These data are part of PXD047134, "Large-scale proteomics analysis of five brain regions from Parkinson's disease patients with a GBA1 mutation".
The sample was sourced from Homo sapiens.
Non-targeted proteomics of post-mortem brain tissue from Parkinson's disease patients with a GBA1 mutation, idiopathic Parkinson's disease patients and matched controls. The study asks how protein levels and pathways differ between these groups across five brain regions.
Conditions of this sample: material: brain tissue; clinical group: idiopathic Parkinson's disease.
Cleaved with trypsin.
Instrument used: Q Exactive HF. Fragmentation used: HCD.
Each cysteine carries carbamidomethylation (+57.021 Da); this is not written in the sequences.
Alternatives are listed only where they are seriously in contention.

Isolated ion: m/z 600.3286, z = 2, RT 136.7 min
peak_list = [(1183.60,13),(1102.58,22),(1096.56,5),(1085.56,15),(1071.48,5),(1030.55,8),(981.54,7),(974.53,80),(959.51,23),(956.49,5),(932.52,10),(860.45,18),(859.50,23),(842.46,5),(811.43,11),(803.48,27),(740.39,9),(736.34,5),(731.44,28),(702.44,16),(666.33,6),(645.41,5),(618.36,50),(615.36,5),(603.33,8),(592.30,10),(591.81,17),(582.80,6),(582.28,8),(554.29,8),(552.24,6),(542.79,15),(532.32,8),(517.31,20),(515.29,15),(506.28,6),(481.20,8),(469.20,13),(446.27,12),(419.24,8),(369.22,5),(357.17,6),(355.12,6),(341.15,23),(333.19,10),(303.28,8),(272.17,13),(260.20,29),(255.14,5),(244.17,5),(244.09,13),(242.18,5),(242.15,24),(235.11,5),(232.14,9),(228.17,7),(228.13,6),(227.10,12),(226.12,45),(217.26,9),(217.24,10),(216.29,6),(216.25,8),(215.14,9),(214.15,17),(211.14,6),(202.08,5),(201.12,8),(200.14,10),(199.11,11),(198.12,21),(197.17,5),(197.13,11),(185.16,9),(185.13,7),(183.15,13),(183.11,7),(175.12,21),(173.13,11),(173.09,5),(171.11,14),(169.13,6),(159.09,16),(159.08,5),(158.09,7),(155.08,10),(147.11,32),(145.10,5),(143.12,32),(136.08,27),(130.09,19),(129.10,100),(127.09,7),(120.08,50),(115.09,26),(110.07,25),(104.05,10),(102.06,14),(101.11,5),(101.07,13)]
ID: PQDQLTALTGR
Estimated confidence: probable
Calculated monoisotopic mass: 1198.6306 Da; Cleavages seen: 10 of 10; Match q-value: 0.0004; Species: Homo sapiens; Neutral mass: 1198.643 Da; Termini: one end was not made by the enzyme; Order not shown by the fragments: none
Ion assignments: 101.07 (immonium Q) | 158.09 (y1-NH3) | 175.12 (y1) | 198.12 (a2) | 226.12 (b2) | 232.14 (y2) | 333.19 (y3) | 341.15 (b3) | 357.17 (int(DQL)) | 446.27 (y4) | 469.20 (b4) | 517.31 (y5) | 542.79 (y10-H2O(2+)) | 582.28 (b5) | 591.81 (precursor-NH3(2+)) | 618.36 (y6) | 731.44 (y7) | 859.50 (y8) | 974.53 (y9) | 1085.56 (y10-NH3) | 1102.58 (y10)